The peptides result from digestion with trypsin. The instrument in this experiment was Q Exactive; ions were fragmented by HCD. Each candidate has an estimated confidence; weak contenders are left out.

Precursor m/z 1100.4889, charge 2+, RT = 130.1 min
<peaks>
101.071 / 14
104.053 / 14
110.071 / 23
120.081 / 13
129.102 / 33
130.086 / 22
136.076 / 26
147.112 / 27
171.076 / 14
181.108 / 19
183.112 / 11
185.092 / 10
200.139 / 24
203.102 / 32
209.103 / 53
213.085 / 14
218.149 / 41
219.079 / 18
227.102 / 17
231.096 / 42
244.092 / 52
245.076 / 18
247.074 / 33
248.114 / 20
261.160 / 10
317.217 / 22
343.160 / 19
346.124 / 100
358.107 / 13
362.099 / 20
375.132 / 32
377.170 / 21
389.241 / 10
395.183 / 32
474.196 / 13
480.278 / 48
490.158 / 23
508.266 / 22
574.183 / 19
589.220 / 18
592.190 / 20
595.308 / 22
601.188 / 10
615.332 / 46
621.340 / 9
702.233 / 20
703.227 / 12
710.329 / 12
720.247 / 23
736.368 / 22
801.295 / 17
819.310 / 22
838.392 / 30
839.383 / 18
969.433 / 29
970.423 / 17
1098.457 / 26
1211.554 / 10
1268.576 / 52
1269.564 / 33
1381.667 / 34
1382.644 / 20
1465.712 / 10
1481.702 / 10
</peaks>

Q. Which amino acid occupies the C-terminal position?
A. Lysine, K.

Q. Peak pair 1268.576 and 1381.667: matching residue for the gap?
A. The residue matching the gap of 113.091 is leucine or isoleucine (L/I), residue mass 113.084.

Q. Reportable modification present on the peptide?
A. No, none to report.

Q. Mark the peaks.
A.
101.071 Q immonium
104.053 M immonium
129.102 y1-H2O
130.086 y1-NH3
136.076 Y immonium
147.112 y1
200.139 y2-H2O
203.102 a2
213.085 b2-H2O
218.149 y2
219.079 int DM-CO
231.096 b2
244.092 int DQ
245.076 int ED
247.074 int DM
317.217 y3
343.160 int DQV
346.124 b3
362.099 int DMD
375.132 int MDQ
474.196 int MDQV
480.278 y4
490.158 int DMDQ
574.183 b5-H2O
592.190 b5
595.308 y5
702.233 b6-H2O
703.227 b6-NH3
710.329 y6
720.247 b6
801.295 b7-H2O
819.310 b7
838.392 y8
969.433 y9
1098.457 y10
1211.554 y11
1268.576 y12
1381.667 y13

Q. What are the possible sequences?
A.
#1 TEDMDQVLGLEMGADDYVAK: 99%

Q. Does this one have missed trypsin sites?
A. None were missed.

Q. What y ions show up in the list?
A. y1, y2, y3, y4, y5, y6, y8, y9, y10, y11, y12 and y13.